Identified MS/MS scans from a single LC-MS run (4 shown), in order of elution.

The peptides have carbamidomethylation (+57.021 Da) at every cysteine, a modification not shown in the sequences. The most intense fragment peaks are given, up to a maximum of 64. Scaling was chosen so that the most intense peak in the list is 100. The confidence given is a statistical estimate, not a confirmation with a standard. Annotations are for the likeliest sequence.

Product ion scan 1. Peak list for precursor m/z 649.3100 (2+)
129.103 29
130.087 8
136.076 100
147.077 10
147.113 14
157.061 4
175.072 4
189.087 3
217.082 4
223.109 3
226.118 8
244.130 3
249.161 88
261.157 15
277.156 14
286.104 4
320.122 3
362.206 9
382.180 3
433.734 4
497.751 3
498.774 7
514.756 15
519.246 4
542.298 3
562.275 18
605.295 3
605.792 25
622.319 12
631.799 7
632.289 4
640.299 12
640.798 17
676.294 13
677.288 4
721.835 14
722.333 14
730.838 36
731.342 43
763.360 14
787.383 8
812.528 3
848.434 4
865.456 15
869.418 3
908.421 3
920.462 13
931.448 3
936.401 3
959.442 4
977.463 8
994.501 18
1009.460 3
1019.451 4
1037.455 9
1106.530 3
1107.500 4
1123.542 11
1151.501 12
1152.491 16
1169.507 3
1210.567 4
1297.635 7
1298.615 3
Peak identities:
mz,ion
147.113,y1
261.157,y2
362.206,y3
622.319,y5
865.456,y7
994.501,y8
497.751,y8^2
1123.542,y9
562.275,y9^2
1210.567,y10
605.792,y10^2
175.072,b2
676.294,b6
936.401,b8
1037.455,b9
1151.501,b10
129.103,y1-18
130.087,y1-17
244.130,y2-17
605.295,y5-17
848.434,y7-17
977.463,y8-17
157.061,b2-18
286.104,b3-18
1019.451,b9-18
147.077,a2
1009.460,a9
640.299,precursor-18^2
640.798,precursor-17^2
189.087,SE-28 internal
217.082,SE internal
136.076,immonium Y
Peptide: SSEESRPYTNK - 99%
Molecular formula: C53H84N16O22
Cleavages seen: 8 of 10
Protein: Cyclin-dependent kinase 13 (CDK13, Q14004)
Neutral mass: 1296.605 Da
Residues whose order the peaks leave open: S5-R6, P7-Y8

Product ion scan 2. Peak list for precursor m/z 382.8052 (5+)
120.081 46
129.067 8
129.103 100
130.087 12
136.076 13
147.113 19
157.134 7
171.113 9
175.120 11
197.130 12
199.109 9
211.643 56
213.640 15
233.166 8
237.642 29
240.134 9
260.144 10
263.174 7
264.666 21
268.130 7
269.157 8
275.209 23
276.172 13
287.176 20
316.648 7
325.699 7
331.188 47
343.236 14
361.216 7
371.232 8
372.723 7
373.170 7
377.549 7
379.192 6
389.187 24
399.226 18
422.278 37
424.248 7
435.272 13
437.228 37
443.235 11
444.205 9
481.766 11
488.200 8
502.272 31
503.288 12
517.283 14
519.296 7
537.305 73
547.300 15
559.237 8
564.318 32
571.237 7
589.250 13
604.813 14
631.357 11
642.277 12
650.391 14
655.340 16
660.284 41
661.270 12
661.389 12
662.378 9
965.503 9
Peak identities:
mz,ion
147.113,y1
275.209,y2
422.278,y3
211.643,y3^2
537.305,y4
269.157,y4^2
650.391,y5
325.699,y5^2
361.216,y6^2
965.503,y8
547.300,y9^2
604.813,y10^2
655.340,y11^2
437.228,y11^3
260.144,b2
389.187,b3
502.272,b4
129.103,y1-18
130.087,y1-17
519.296,y4-18
276.172,FK internal
371.232,KEI internal
488.200,DKED internal
120.081,immonium F
Peptide: MKEIVTDKEDALDFKK - 99%
Molecular formula: C84H140N20O28S
Cleavages seen: 13 of 15
Protein: Cyclin-dependent kinase 13 (CDK13, Q14004)
Neutral mass: 1908.990 Da
Residues whose order the peaks leave open: M1-K2, E9-D10

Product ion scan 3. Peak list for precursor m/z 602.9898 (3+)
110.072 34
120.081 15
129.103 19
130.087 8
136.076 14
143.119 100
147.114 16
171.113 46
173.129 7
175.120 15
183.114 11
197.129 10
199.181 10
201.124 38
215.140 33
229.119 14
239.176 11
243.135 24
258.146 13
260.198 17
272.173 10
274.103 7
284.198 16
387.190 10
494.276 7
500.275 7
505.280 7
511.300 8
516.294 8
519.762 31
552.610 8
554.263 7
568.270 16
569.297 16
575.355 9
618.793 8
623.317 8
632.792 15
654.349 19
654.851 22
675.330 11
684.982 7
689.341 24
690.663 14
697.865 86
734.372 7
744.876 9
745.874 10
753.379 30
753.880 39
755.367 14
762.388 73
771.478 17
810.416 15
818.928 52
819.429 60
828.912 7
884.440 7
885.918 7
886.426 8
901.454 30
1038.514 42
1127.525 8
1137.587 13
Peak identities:
mz,ion
147.114,y1
260.198,y2
511.300,y4
901.454,y7
1038.514,y8
519.762,y8^2
1137.587,y9
569.297,y9^2
654.349,y11^2
697.865,y12^2
762.388,y13^2
818.928,y14^2
171.113,b2
284.198,b3
500.275,b5
129.103,y1-18
130.087,y1-17
494.276,y4-17
623.317,y5-17
753.379,y13-18^2
753.880,y13-17^2
810.416,y14-17^2
143.119,a2
215.140,LE-28 internal
243.135,LE internal
258.146,SGL internal
274.103,ESG internal
387.190,LESG internal
110.072,immonium H
120.081,immonium F
654.851,y11^2 isotope
819.429,y14^2 isotope
Peptide: GLLESGLVHFNENHIK - 99%
Molecular formula: C81H127N23O24
Cleavages seen: 10 of 15
Protein: Cyclin-dependent kinase 13 (CDK13, Q14004)
Neutral mass: 1805.948 Da
Residues whose order the peaks leave open: G1-L2, G6-L7, F10-E12, N13-H14

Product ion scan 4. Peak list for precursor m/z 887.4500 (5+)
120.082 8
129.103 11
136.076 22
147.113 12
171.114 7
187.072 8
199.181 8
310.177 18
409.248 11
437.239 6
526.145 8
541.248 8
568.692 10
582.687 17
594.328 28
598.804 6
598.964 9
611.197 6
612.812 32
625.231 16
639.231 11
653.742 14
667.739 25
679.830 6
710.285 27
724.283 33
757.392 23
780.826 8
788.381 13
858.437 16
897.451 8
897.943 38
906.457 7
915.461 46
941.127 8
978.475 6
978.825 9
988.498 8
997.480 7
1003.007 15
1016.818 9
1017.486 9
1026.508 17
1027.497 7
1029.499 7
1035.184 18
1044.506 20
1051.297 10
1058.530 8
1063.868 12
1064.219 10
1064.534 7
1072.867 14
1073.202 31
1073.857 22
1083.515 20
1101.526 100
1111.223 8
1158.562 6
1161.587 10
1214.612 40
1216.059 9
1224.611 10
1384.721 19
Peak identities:
mz,ion
147.113,y1
310.177,y2
409.248,y3
594.328,y5
757.392,y6
858.437,y7
915.461,y8
1044.506,y9
1101.526,y10
1214.612,y11
1384.721,y13
129.103,y1-18
897.451,y8-18
1083.515,y10-18
598.804,y11-18^2
171.114,IG internal
187.072,GE internal
120.082,immonium F
136.076,immonium Y
Peptide: (+42.01)-GPRYGETKEKDIDWGKRCVDKFDIIGIIGEGTYGQVYK - 90%
Molecular formula: C199H306N52O61S
Cleavages seen: 11 of 37
Protein: Cyclin-dependent kinase 13 (CDK13, Q14004)
Neutral mass: 4432.214 Da
Residues whose order the peaks leave open: G1-I25, G26-I27, G34-Q35

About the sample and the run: Taxonomy: Homo sapiens. The spectra were recorded with HCD fragmentation.